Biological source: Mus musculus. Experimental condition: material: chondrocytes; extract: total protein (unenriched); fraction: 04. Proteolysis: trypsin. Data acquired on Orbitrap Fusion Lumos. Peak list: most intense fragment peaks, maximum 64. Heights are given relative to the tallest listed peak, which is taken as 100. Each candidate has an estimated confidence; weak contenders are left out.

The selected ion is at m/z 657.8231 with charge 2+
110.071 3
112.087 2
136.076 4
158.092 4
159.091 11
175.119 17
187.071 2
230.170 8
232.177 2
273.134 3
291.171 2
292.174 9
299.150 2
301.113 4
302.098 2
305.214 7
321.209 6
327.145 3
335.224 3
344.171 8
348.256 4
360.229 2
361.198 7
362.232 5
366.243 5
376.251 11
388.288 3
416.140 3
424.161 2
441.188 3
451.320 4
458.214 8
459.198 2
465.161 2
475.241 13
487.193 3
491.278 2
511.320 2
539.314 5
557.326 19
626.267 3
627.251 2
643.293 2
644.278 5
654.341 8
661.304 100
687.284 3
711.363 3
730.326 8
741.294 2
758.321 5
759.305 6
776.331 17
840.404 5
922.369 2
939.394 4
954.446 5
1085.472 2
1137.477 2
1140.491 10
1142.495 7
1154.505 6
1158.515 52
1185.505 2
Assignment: [TMTpro]-AYN[Deamidated]GENWR, probability 0.99
Chemical formula: C52[13C]7H84N14[15N]2O18
Theoretical neutral mass: 1313.6325 Da
Intensity explained: 60%
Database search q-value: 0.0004
Protein: Cartilage-associated protein (Crtap, Q9CYD3)
Order not shown by the fragments: none
Interpreted peaks: 112.087 is Imm-R-NH3, 136.076 is Imm-Y, 158.092 is y1-NH3+, 159.091 is Imm-W, 175.119 is y1+, 187.071 is int. GE, 301.113 is int. GEN, 302.098 is int. N[Deamidated]GE, 305.214 is intact tag, 344.171 is y2-NH3+, 348.256 is a1+, 361.198 is y2+, 376.251 is b1+, 416.140 is int. N[Deamidated]GEN, 458.214 is y3-NH3+, 465.161 is int. YN[Deamidated]GE, 475.241 is y3+, 487.193 is int. GENW, 511.320 is a2+, 539.314 is b2+, 643.293 is y5-H2O+, 644.278 is y5-NH3+, 654.341 is b3+, 661.304 is y5+, 711.363 is b4+, 758.321 is y6-H2O+, 759.305 is y6-NH3+, 776.331 is y6+, 840.404 is b5+, 922.369 is y7-NH3+, 939.394 is y7+, 954.446 is b6+